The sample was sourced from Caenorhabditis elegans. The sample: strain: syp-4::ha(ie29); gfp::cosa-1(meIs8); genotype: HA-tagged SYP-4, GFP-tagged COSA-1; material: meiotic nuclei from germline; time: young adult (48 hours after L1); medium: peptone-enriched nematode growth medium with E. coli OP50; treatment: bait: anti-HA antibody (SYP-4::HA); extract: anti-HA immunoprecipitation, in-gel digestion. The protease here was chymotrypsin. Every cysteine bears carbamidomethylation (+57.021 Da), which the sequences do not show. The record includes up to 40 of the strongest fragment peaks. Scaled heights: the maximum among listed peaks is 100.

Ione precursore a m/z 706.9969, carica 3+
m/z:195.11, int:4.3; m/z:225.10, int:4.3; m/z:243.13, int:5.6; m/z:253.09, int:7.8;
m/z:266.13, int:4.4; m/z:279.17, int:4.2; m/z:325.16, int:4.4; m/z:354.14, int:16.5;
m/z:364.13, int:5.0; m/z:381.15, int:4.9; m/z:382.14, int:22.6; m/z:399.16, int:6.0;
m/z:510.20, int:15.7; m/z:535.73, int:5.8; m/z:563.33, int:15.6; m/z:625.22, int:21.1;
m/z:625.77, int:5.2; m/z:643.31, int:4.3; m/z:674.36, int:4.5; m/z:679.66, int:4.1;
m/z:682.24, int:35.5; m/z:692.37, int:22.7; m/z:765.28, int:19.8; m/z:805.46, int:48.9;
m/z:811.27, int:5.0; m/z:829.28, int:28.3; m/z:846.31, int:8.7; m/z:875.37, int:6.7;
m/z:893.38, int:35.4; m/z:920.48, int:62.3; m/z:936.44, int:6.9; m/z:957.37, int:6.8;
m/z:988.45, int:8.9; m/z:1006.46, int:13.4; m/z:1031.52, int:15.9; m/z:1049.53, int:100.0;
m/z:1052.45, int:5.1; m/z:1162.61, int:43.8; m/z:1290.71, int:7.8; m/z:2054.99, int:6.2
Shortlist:
- (+42.01)-SDHQDGM(+15.99)KLEDIERQFL (prob. 99%)
Calculated mass: 2117.9688 Da
Bond coverage: 12 of 16
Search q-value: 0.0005
Source protein: Splicing factor U2AF 65 kDa subunit (uaf-1, P90978)
Fragment annotation: int. DH-CO = 225.10, int. LE = 243.13, int. DH = 253.09, int. HQ = 266.13, y2 = 279.17, a3 = 354.14, b3-H2O = 364.13, int. DHQ = 381.15, b3 = 382.14, b4 = 510.20, b9^2 = 535.73, y4 = 563.33, b5 = 625.22, y5-H2O = 674.36, b6 = 682.24, y5 = 692.37, b7-CH4SO = 765.28, y6 = 805.46, b7-H2O = 811.27, b7 = 829.28, b8-CH4SO = 893.38, y7 = 920.48, b8 = 957.37, b9-CH4SO = 1006.46, y8-H2O = 1031.52, y8 = 1049.53, b9-H2O = 1052.45, y9 = 1162.61, y10 = 1290.71